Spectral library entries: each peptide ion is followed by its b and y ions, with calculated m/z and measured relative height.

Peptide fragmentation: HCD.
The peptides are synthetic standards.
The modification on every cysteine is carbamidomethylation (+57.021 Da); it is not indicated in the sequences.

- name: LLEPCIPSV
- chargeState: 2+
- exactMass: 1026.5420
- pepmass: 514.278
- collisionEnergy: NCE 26
[227.175,100] b2
[302.171,95] y3
[726.385,42] b6
[118.086,26] y1
[613.301,18] b5
[205.118,12] y2
[672.339,11] y6

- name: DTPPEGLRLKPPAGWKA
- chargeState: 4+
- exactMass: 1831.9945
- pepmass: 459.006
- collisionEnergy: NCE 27
[539.647,100] y15+++
[507.296,33] y14+++
[217.082,12] b2
[760.441,8] y14++
[573.330,7] y16+++
[363.700,3] y7++
[218.150,2] y2
[474.945,1] y13+++
[461.251,1] y4
[711.914,1] y13++
[532.288,1] y5
[629.341,1] y6
[726.393,1] y7
[647.393,1] y12++
[431.931,1] y12+++
[402.228,1] b11+++
[686.883,1] b13++
[581.990,1] b16+++
[315.174,1] y6++

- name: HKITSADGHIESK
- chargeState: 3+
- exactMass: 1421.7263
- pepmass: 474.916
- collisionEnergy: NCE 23
[595.302,100] b11++
[579.293,66] y11++
[234.145,49] y2
[643.341,43] y12++
[335.680,42] y6++
[377.198,34] b7++
[753.389,25] b7
[266.161,19] b2
[530.780,9] b10++
[522.751,7] y10++
[785.379,7] y7
[472.228,7] y9++
[147.113,7] y1
[476.271,6] y4
[638.818,6] b12++

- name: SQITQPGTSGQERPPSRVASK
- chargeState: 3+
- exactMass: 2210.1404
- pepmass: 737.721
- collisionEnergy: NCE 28
[827.437,100] y16++
[941.990,39] y18++
[216.098,36] b2
[998.532,19] y19++
[891.466,17] y17++
[329.182,13] b3
[430.230,7] b4
[558.288,5] b5
[778.911,3] y15++
[699.876,2] y13++

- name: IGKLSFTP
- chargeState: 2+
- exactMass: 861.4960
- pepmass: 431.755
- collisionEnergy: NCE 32
[116.071,100] y1
[217.118,8] y2
[646.392,7] b6
[747.440,7] b7
[299.208,5] b3
[412.292,4] b4
[171.113,3] b2
[749.419,2] y7
[499.324,1] b5

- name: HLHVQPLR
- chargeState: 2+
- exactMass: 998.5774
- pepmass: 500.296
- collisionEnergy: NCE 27
[749.442,100] y6
[251.150,72] b2
[375.224,26] y6++
[612.383,25] y5
[431.767,20] y7++
[862.526,13] y7
[175.119,11] y1
[513.314,11] y4
[385.256,8] y3
[388.209,6] b3
[615.336,5] b5
[825.473,2] b7
[487.278,2] b4

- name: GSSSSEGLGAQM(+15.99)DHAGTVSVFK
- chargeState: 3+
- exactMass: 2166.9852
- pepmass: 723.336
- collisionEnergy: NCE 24
[732.351,100] y14++
[817.404,80] y16++
[925.441,37] y18++
[881.925,31] y17++
[788.893,21] y15++
[968.957,16] y19++
[703.840,15] y13++
[705.305,8] b8
[1012.473,8] y20++
[668.322,8] y12++
[145.061,6] b2
[294.181,5] y2
[535.199,4] b6
[604.292,3] y11++
[480.282,3] y4
[319.125,3] b4
[406.157,3] b5
[737.419,3] y7
[232.093,2] b3
[147.113,2] y1
[592.221,2] b7
[808.456,2] y8
[530.775,1] y10++
[945.515,1] y9
[473.261,1] y9++
[1060.542,1] y10
[762.326,1] b9
[833.364,1] b10
[1207.578,1] y11
[393.250,1] y3
[579.350,1] y5
[680.398,1] y6
[961.422,1] b11
[1335.636,1] y12

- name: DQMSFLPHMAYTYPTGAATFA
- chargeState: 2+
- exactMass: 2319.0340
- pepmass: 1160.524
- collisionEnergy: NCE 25
[735.367,100] y8
[956.424,42] b17++
[956.429,42] b8
[1042.466,34] b19++
[898.430,27] y9
[237.123,24] y2
[1585.681,24] b13
[1321.570,23] b11
[338.171,21] y3
[991.942,20] b18++
[244.093,20] b2
[920.905,20] b16++
[1158.507,17] b10
[409.208,13] y4
[1422.618,13] b12
[722.318,12] b6
[375.133,10] b3
[537.267,10] y6

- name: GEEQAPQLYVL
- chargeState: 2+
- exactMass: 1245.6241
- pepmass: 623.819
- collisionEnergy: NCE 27
[1016.468,100] b9
[732.429,99] y6
[853.405,94] b8
[231.170,75] y2
[132.102,62] y1
[515.210,52] b5
[187.071,38] b2
[740.321,26] b7
[316.114,24] b3
[803.466,17] y7
[444.173,15] b4
[394.234,7] y3
[507.318,5] y4

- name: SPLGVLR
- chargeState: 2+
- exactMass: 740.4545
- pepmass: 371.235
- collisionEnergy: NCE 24
[444.293,100] y4
[327.719,89] y6++
[557.377,83] y5
[185.092,32] b2
[298.176,8] b3
[387.271,7] y3
[654.430,6] y6
[279.192,5] y5++
[175.119,5] y1
[288.203,5] y2
[355.198,2] b4
[567.350,1] b6
[454.266,1] b5

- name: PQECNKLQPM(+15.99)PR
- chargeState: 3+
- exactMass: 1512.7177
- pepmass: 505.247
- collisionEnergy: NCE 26
[516.260,100] y4
[644.810,74] y10++
[708.840,49] y11++
[499.740,45] b8++
[226.119,45] b2
[644.318,39] y5
[435.711,21] b7++
[670.310,15] b11++
[757.330,11] b6
[175.119,11] y1
[258.634,11] y4++
[355.161,10] b3
[272.172,6] y2

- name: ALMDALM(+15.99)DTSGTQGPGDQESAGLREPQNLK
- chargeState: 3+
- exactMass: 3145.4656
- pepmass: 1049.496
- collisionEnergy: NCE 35
[185.128,100] b2
[898.450,85] y17++
[599.351,81] y5
[431.196,68] b4
[869.940,51] y16++
[1212.670,49] y11
[1054.600,43] y9
[1469.771,40] y13
[502.233,40] b5
[374.240,33] y3
[1135.554,33] y22++
[884.495,29] y7
[260.197,27] y2
[147.113,26] y1
[1041.514,26] y20++
[1341.712,25] y12
[1795.893,24] y17
[1085.030,24] y21++
[1193.068,23] y23++
[615.317,18] b6
[735.389,18] y13++
[316.169,17] b3
[1125.637,16] y10
[1013.003,16] y19++
[1738.872,15] y16
[728.394,12] y6
[606.838,12] y11++